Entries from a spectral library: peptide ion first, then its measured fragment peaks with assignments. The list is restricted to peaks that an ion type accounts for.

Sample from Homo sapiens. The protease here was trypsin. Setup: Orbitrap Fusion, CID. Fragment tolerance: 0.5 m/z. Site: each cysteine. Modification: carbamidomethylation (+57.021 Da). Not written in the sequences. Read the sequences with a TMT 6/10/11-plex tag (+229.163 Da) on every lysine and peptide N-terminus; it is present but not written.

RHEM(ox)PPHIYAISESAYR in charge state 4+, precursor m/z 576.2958
409.2	31	y3
415.5	212	b8+++
469.9	431	y12+++ or b9+++
493.5	999	b10+++
496.2	113	y4
505.3	26	b2-H2O
531.0	148	b11+++
566.0	550	b7++
622.6	177	b8++
625.3	110	y5
712.2	305	y6
739.7	166	b10++
825.2	107	y7
826.2	53	y7 13C
896.2	111	y8 or b5
1059.2	59	y9
1060.2	29	y9 13C
Probability: 0.99